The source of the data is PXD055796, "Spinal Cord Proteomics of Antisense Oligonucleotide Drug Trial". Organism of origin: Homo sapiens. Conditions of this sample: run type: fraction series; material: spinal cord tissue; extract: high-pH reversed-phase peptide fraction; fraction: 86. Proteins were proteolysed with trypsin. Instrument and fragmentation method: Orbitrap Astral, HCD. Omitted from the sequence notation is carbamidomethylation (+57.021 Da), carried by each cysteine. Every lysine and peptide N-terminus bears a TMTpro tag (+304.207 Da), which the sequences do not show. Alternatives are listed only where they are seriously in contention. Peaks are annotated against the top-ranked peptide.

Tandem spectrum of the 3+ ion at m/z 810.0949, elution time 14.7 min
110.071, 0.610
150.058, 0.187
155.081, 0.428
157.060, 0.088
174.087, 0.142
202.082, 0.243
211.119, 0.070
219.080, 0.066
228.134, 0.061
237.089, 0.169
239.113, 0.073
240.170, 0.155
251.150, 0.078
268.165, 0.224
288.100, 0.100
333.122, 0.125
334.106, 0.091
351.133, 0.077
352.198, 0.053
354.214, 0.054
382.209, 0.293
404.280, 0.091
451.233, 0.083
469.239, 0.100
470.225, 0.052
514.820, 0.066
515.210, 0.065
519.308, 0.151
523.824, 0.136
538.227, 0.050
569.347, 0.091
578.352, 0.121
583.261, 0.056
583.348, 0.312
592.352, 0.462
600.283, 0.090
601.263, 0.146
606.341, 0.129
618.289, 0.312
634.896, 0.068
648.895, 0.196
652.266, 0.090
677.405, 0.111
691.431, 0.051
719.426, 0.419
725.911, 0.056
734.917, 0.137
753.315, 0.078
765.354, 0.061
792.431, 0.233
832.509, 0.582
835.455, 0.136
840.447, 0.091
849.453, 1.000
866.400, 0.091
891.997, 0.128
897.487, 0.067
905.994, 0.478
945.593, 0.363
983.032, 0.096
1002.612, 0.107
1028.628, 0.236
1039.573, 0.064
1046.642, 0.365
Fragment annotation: 150.058 = y1, 237.089 = y2, 351.133 = y3, 618.289 = y6, 404.280 = b1, 519.308 = b2, 606.341 = b3, 719.426 = b4, 832.509 = b5, 945.593 = b6, 1046.642 = b7, 592.352 = b8^2+, 648.895 = b9^2+, 677.405 = b10^2+, 734.917 = b11^2+, 792.431 = b12^2+, 849.453 = b13^2+, 905.994 = b14^2+, 983.032 = b16^2+, 1039.573 = b17^2+, 219.080 = y2-H2O, 333.122 = y3-H2O, 334.106 = y3-NH3, 600.283 = y6-H2O, 601.263 = y6-NH3, 1028.628 = b7-H2O, 583.348 = b8-H2O^2+, 725.911 = b11-H2O^2+, 840.447 = b13-H2O^2+, 897.487 = b14-NH3^2+, 691.431 = a4, 155.081 = int. PG, 174.087 = int. NS-CO, 202.082 = int. NS, 211.119 = int. TH-CO, 228.134 = int. NL, 239.113 = int. TH, 251.150 = int. HI, 268.165 = int. LPG, 352.198 = int. LTH, 382.209 = int. NLPG, 469.239 = int. PGINS, 110.071 = immonium H
Peptide matches:
1. VDSILLTHIGDDNLPGINSM	firm, 99%
PTMs: only the fixed ones
Calculated monoisotopic mass: 2427.2640 Da
Precursor mass error: -0.5 ppm
Intensity explained: 83%
Bonds covered: 18 of 19
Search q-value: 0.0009
Organism: Homo sapiens
Cleavage: one end was not made by the enzyme
Order taken from the database: P15-G16